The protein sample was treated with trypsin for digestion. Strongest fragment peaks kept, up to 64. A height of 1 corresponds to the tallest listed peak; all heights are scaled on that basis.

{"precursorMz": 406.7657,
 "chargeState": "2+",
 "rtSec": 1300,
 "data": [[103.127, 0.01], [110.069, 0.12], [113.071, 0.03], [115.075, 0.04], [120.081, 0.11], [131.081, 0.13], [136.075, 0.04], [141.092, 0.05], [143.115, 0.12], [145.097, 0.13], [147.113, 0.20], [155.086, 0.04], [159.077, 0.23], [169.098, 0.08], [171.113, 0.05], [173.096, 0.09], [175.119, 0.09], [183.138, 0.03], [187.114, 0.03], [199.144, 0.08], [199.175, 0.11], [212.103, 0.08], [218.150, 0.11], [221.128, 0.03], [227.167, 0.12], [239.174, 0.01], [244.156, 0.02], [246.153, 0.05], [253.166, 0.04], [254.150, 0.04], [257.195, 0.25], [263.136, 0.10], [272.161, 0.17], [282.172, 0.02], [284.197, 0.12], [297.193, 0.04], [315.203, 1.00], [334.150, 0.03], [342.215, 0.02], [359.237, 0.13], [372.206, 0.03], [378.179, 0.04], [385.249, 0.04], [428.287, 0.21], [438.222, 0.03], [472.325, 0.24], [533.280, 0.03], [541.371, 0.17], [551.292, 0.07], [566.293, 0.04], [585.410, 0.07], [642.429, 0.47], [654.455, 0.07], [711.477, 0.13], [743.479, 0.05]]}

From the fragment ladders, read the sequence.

Precursor record: m/z 406.7657 | charge 2+ | neutral mass 811.517 Da.

The y-ion series, read from the C-terminus, with a start of 19.018 (water plus a proton):
y1 147.113: +128.095 = K
y2 218.150: +71.037 = A
y3 315.203: +97.053 = P
y4 428.287: +113.084 = L/I
y5 541.371: +113.084 = L/I
y6 654.455: +113.084 = L/I
y7 711.477: +57.022 = G
MH+ exceeds the last y ion by 101.05, corresponding to T

b ladder, read from the N-terminal end, beginning with a proton (1.007):
b2 159.077: +158.070 = a gap that may be A + S, or G + T (this step gives no order)
b3 272.161: +113.084 = L/I
b4 385.249: +113.088 = L/I

Assigned peptide TGLLIPAK, theoretical mass 811.517 Da. The masses do not tell L from I, so that choice is not read from the ladders.

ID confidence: 99%
Assignments: {"y1": 147.113, "y2": 218.150, "y3": 315.203, "y4": 428.287, "y5": 541.371, "y6": 654.455, "y7": 711.477, "b2": 159.077, "b3": 272.161, "b4": 385.249, "y3-H2O": 297.193, "b3-H2O": 254.150, "a2": 131.081, "internal PA": 169.098, "internal GL": 171.113, "internal GLL": 284.197}